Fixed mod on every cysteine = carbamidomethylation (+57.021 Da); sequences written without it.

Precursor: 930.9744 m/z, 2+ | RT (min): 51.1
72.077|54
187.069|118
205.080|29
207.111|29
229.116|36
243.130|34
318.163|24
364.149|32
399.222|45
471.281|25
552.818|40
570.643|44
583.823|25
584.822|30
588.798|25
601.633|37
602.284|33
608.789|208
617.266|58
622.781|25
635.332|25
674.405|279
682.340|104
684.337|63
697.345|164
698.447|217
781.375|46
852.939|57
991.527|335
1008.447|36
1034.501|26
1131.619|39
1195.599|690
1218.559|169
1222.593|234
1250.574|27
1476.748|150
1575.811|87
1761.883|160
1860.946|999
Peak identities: 1008.447 -> y9 | 1250.574 -> y11 +EI | 682.340 -> y12^2+ +I | 1476.748 -> y13 +I | 1575.811 -> y14 +V | 852.939 -> y15^2+ +E | 1761.883 -> y16 +G | 617.266 -> y11-NH3^2+ | 1860.946 -> p
Interpretation: VGEVIIEIDDGSKTEEK
Confidence in the match: 90%
Elemental formula: C79H133N19O32
Calculated mass: 1859.9364 Da
Precursor mass error: -1.2 ppm
Intensity explained: 35%
Cleavages seen: 7 of 16
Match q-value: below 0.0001
Neutral mass: 1859.934 Da

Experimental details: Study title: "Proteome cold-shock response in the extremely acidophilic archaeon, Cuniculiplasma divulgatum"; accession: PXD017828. Organism: Cuniculiplasma divulgatum. Experimental condition: strain: S5 (JCM 30642T); material: cells; medium: modified DSMZ medium 88. Enzyme: trypsin.